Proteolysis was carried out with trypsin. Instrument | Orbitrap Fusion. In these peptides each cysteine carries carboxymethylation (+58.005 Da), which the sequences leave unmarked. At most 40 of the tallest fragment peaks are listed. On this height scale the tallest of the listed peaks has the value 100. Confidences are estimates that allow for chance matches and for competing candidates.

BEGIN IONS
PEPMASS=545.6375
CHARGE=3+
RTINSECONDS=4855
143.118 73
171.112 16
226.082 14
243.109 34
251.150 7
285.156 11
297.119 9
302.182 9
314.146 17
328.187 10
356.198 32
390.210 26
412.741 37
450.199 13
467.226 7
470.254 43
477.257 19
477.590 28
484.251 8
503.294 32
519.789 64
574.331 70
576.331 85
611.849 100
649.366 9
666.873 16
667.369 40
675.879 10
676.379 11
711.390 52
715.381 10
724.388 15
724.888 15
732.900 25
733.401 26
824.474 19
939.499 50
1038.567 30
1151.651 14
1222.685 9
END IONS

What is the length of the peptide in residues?
A total of 16 residues.

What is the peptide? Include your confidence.
#1 GLNQALVDLHALGSAR, 0.99

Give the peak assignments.
143.12 (a2); 171.11 (b2); 243.11 (internal-NQ); 251.15 (internal-LH); 285.16 (b3); 314.15 (internal-NQA); 328.19 (internal-LVD); 356.20 (y7++); 390.21 (y4); 412.74 (y8++); 467.23 (b5-NH3); 470.25 (y9++); 484.25 (b5); 503.29 (y5); 519.79 (y10++); 574.33 (y6); 576.33 (y11++); 611.85 (y12++); 666.87 (y13-H2O++); 667.37 (y13-NH3++); 675.88 (y13++); 676.38 (y13++ isotope); 711.39 (y7); 724.39 (y14-NH3++); 724.89 (y14-NH3++ isotope); 732.90 (y14++); 733.40 (y14++ isotope); 824.47 (y8); 939.50 (y9); 1038.57 (y10); 1151.65 (y11); 1222.69 (y12)

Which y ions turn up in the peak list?
y4, y5, y6, y7, y8, y9, y10, y11, y12, y13 and y14.

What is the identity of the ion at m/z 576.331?
The ion y11++ gives the peak at m/z 576.331; it corresponds to the last 11 residues (LVDLHALGSAR), charge 2+.